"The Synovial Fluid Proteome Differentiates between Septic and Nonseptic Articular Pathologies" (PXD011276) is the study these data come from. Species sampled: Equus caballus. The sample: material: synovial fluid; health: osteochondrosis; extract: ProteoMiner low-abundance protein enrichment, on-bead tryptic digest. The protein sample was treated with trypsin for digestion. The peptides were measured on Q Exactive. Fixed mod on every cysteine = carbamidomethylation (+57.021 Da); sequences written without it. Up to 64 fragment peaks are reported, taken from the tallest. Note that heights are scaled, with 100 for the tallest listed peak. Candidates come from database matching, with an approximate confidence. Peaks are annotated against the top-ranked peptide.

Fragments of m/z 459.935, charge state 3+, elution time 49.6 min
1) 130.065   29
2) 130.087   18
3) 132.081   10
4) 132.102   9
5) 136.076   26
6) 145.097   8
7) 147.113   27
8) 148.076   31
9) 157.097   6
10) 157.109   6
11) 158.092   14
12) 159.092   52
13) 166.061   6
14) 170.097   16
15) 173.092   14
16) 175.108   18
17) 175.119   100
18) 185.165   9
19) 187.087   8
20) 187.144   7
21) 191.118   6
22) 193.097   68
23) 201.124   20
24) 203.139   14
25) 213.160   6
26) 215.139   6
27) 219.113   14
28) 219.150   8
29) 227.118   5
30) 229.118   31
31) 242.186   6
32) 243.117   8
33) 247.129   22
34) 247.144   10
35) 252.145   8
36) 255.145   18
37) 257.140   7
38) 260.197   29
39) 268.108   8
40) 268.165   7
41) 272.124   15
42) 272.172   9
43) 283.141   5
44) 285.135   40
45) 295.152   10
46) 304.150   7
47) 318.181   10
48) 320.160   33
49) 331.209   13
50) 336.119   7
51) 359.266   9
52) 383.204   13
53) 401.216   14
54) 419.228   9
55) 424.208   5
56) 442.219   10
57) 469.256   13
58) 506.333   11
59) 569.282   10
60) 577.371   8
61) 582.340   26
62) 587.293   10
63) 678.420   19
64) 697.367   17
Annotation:
147.113 → y1 +K
260.197 → y2 +L
359.266 → y3 +V
506.333 → y4 +F
577.371 → y5 +A
678.420 → y6 +T
401.216 → b4
587.293 → b5 +W
130.087 → y1-NH3
242.186 → y2-H2O
283.141 → b3-NH3
383.204 → b4-H2O
569.282 → b5-H2O
272.172 → a3
318.181 → AFV internal
320.160 → TAF internal
419.228 → TAFV internal
159.092 → W immonium
Leading candidate: KGNTWLTAFVLK - very high, 99%
Mods: none; Calculated monoisotopic mass: 1376.7816 Da; Explained intensity: 28%; From protein: Alpha-2-macroglobulin (A2M, F6QAD8); Location: 1031-1042; Species: Equus caballus; Observed mass: 1376.783 Da